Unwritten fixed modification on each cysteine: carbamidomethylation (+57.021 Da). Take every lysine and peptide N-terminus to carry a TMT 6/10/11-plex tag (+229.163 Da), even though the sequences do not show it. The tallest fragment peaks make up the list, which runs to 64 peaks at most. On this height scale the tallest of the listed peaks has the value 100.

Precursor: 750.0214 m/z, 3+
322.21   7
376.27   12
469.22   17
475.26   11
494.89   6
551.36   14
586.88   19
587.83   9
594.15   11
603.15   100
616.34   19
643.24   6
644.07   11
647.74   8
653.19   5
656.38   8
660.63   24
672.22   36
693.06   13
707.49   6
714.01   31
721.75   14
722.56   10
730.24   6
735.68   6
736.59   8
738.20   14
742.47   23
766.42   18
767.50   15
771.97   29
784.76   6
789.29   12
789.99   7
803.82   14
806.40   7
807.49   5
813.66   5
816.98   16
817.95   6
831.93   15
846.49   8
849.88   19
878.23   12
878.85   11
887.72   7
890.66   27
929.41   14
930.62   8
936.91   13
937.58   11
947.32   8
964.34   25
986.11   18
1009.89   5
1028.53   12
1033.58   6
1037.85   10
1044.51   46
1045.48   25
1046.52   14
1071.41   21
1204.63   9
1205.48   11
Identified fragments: 322.21 [y2]; 469.22 [y3]; 603.15 [y9++]; 616.34 [y4]; 653.19 [b3]; 660.63 [y10++]; 693.06 [b9-H2O++]; 766.42 [b4]; 816.98 [b11++]; 846.49 [y6]; 890.66 [b12++]; 929.41 [b5]; 1028.53 [b14-H2O++]; 1044.51 [b6]; 1045.48 [b6 13C]; 1204.63 [y9]
Call: MYELYDPCTVMFFFR
Estimated probability: 99%
Elemental formula: C103[13C]4H151N20[15N]O26S3
Precursor error: +0.8 ppm
Matched intensity: 38%
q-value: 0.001
Neutral mass: 2247.042 Da
Order not fixed by the main ion series: M1-E3, P7-T9, V10-M11, F14-R15

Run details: Organism: Homo sapiens. Experimental condition: material: cell line lysate. Digest: trypsin. The peptide ions were fragmented by CID; the mass spectrometer was Orbitrap Fusion. Fragment tolerance: 0.5 m/z.